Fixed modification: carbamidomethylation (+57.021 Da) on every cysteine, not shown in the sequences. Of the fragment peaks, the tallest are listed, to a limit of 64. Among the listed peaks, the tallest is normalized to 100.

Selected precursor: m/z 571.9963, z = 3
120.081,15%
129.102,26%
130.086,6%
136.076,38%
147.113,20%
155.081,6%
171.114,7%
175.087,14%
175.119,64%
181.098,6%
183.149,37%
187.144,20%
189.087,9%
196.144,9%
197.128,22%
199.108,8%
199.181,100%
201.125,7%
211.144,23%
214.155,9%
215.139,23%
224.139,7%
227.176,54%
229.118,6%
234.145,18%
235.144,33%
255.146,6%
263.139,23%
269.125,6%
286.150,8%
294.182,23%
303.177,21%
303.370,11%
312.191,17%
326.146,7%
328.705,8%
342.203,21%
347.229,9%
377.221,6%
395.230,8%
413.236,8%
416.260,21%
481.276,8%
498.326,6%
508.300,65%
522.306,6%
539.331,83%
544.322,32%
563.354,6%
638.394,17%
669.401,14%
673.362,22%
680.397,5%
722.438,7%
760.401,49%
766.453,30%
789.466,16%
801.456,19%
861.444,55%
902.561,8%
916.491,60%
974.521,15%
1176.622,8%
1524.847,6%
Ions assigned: y1 at 175.12; y2 at 303.18; y3 at 416.26; y4 at 544.32; y5 at 673.36; y6 at 760.40; y7 at 861.44; y8 at 974.52; y10 at 1176.62; b2 at 227.18; y2-NH3 at 286.15; b7-H2O at 722.44; a2 at 199.18; internal LTP-H2O at 294.18; internal LTP at 312.19
Sequences that fit:
1) LLTPITTLTSEQIQR | firm, 99%
Elemental formula: C75H132N20O25
Monoisotopic mass: 1712.9672 Da
Intensity explained: 37%
Bonds covered: 10 of 14
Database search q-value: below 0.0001
Protein: Collagen type VI alpha 3 chain (COL6A3, A0ABI7X184)
Neutral mass: 1712.967 Da
Stretches of unproven order: T3-I5

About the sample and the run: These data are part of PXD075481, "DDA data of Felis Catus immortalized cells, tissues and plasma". Taxonomy: Felis catus. Proteolysis: trypsin. The instrument was Q Exactive HF, and the fragmentation method was HCD.